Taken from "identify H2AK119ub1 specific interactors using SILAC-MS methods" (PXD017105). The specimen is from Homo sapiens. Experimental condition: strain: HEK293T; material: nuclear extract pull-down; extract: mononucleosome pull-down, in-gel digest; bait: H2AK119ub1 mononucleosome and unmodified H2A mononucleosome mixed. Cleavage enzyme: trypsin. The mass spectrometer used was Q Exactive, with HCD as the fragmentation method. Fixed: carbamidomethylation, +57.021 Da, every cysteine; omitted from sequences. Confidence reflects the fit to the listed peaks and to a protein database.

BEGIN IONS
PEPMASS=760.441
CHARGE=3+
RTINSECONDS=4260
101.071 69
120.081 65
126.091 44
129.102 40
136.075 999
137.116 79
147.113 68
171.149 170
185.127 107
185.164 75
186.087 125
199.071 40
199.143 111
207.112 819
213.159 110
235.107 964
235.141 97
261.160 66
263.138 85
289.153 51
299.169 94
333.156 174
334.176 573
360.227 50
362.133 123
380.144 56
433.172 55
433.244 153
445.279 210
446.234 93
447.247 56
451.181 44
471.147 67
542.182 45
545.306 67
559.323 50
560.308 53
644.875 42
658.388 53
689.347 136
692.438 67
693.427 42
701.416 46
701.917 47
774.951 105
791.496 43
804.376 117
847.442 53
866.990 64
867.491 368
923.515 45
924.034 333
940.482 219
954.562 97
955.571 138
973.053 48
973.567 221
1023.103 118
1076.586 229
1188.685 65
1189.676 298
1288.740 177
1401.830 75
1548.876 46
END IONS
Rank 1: AYVVLGQFLVLK(+8)K(+8)DEDLFR(+10) [99%]
Mods: a heavy SILAC label on K12, a heavy SILAC label on K13 and a heavy SILAC label on R19 | Molecular formula: C89[13C]18H169N17[15N]8O28 | Calculated monoisotopic mass: 2278.2936 Da | Backbone bonds with an ion: 15 of 18 | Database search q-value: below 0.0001 | Protein: Barrier-to-autointegration factor (BANF1, O75531) | Residues: 42-60 | Organism: Homo sapiens | Residues whose order the peaks leave open: A1-Y2, G6-Q7, L17-F18
Fragment assignments:
* 185.127 = y1
* 445.279 = y3
* 560.308 = y4
* 689.347 = y5
* 804.376 = y6
* 940.482 = y7
* 1076.586 = y8
* 1189.676 = y9
* 1288.740 = y10
* 644.875 = y10++
* 1401.830 = y11
* 701.416 = y11++
* 774.951 = y12++
* 867.491 = y14++
* 924.034 = y15++
* 973.567 = y16++
* 1023.103 = y17++
* 235.107 = b2
* 334.176 = b3
* 433.244 = b4
* 207.112 = a2
* 171.149 = int. VV-CO
* 185.164 = int. VL-CO
* 186.087 = int. GQ
* 199.143 = int. VV
* 213.159 = int. VL
* 235.141 = int. YV-CO
* 261.160 = int. FL
* 263.138 = int. YV
* 299.169 = int. LGQ
* 333.156 = int. GQF
* 360.227 = int. FLV
* 101.071 = imm Q
* 120.081 = imm F
* 136.075 = imm Y
* 701.917 = y11++ isotope